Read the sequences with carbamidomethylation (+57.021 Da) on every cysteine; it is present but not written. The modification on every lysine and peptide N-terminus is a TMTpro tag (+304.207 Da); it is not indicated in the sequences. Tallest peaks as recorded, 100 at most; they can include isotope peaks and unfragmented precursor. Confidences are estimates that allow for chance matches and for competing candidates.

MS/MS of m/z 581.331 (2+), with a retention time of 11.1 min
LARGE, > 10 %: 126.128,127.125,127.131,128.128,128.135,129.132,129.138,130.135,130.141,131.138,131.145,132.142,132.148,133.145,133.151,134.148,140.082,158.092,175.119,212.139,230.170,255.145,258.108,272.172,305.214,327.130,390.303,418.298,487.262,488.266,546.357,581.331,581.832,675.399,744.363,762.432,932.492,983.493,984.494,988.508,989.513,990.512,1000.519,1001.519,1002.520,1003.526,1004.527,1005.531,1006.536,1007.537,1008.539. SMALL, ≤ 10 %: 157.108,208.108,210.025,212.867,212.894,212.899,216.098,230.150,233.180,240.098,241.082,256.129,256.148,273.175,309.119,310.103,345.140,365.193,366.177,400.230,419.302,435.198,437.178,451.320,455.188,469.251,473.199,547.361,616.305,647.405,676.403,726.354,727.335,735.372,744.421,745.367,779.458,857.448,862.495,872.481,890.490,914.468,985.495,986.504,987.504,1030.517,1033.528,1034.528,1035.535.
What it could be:
  IQESQPR - secure, 99%
Modifications: only the fixed ones
Elemental formula: C43[13C]7H85N13[15N]2O16
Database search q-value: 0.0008
Order not shown by the fragments: none
Fragment annotation:
| m/z | ion |
|---|---|
| 126.13 | tag reporter |
| 127.13 | tag reporter |
| 127.13 | tag reporter |
| 128.13 | tag reporter |
| 128.14 | tag reporter |
| 129.13 | tag reporter |
| 129.14 | tag reporter |
| 130.14 | tag reporter |
| 130.14 | tag reporter |
| 131.14 | tag reporter |
| 131.15 | tag reporter |
| 132.14 | tag reporter |
| 132.15 | tag reporter |
| 133.15 | tag reporter |
| 133.15 | tag reporter |
| 134.15 | tag reporter |
| 157.11 | y1-H2O |
| 158.09 | y1-NH3 |
| 175.12 | y1 |
| 255.15 | y2-NH3 |
| 256.15 | y2-NH3 M+1 |
| 272.17 | y2 |
| 273.18 | y2 M+1 |
| 305.21 | cleaved tag |
| 327.13 | internal QES-H2O |
| 345.14 | internal QES |
| 390.30 | a1 |
| 400.23 | y3 |
| 418.30 | b1 |
| 419.30 | b1 M+1 |
| 469.25 | y4-H2O |
| 473.20 | internal QESQ |
| 487.26 | y4 |
| 488.27 | y4 M+1 |
| 546.36 | b2 |
| 547.36 | b2 M+1 |
| 581.33 | precursor++ |
| 581.83 | precursor++ M+1 |
| 616.31 | y5 |
| 647.41 | a3 |
| 675.40 | b3 |
| 676.40 | b3 M+1 |
| 726.35 | y6-H2O |
| 727.34 | y6-NH3 |
| 744.36 | y6 |
| 744.42 | b4-H2O |
| 745.37 | y6 M+1 |
| 762.43 | b4 |
| 862.50 | a5 |
| 872.48 | b5-H2O |
| 890.49 | b5 |

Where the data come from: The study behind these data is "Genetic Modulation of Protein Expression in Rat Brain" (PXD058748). The sample is from Rattus norvegicus. Experimental condition: material: whole brain. The proteins were cleaved with trypsin. Setup: Orbitrap Fusion, HCD.